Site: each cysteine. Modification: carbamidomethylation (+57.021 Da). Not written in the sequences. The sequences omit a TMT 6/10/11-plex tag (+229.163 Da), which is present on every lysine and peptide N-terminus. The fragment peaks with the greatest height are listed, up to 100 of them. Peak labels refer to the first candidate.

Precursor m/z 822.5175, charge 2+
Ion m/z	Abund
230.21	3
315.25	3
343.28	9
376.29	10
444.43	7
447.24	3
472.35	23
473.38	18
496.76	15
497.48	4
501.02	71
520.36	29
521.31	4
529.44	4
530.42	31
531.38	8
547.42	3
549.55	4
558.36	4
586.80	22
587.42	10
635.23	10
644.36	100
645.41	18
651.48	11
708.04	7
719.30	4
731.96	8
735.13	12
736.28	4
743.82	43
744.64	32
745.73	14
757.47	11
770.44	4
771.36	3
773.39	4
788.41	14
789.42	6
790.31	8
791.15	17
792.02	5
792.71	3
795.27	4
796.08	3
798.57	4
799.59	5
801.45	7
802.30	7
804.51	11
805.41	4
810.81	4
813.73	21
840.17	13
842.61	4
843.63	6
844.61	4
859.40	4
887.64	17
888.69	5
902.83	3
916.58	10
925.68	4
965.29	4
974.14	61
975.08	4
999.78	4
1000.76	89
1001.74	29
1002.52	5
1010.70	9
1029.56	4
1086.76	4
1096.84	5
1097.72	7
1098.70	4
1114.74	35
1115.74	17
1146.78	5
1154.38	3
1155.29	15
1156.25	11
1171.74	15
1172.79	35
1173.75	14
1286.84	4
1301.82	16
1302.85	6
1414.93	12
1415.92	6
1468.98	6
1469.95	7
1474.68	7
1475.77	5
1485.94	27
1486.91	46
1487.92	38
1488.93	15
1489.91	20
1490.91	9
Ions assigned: 376.29 (y1+ +K), 473.38 (y2+ +P), 530.42 (y3+ +G), 887.64 (y4+ +K), 1000.76 (y5+ +L), 501.02 (y5++), 1115.74 (y6+ +D), 1172.79 (y7+ +G), 1301.82 (y8+ +E), 651.48 (y8++), 343.28 (b1+ +L), 472.35 (b2+ +E), 529.44 (b3+ +G), 644.36 (b4+ +D), 757.47 (b5+ +L), 1114.74 (b6+ +K), 1171.74 (b7+ +G), 1096.84 (b6-H2O+), 315.25 (a1+), 1086.76 (a6+), 813.73 (precursor-H2O++), 531.38 (y3+ iso1), 645.41 (b4+ iso1), 888.69 (y4+ iso1), 1001.74 (y5+ iso1), 1173.75 (y7+ iso1), 1302.85 (y8+ iso1)
Possible sequences:
- LEGDLKGPK: 50%
- IEGDLKGPK: 50%
The sequence fits with Ile and with Leu.
Neutral mass: 1643.020 Da

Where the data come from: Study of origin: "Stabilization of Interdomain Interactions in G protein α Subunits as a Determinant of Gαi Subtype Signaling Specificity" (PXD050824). The sample under study is from Homo sapiens. Cleavage enzyme: trypsin. Peptides were fragmented with CID and the spectra were recorded on Orbitrap Fusion. Fragment m/z values are accurate only to about 0.5.